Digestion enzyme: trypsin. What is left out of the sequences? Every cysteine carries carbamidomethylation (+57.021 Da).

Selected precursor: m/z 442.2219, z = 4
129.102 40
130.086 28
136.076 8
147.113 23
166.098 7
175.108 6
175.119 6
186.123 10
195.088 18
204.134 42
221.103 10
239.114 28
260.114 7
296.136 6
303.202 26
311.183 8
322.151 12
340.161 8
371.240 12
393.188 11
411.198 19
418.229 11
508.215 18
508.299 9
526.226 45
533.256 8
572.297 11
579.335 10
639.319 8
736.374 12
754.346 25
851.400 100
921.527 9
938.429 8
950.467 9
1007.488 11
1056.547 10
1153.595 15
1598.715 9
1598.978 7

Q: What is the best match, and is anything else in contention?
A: HTTADSPGRPNVDDVGK
Match confidence: high

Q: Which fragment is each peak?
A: y1-H2O = 129.10, y1-NH3 = 130.09, y1 = 147.11, y2-H2O = 186.12, y2 = 204.13, b2-H2O = 221.10, b2 = 239.11, y3 = 303.20, internal-PGR = 311.18, b3-H2O = 322.15, b3 = 340.16, b4-H2O = 393.19, b4 = 411.20, y4 = 418.23, b5-H2O = 508.22, b5 = 526.23, y5 = 533.26, y10 = 1056.55, y11 = 1153.60

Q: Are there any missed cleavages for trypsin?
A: None.

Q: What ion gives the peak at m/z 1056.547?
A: m/z 1056.547 is y10: the last 10 residues (GRPNVDDVGK), charge 1+.

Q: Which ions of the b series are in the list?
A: b2, b3, b4 and b5.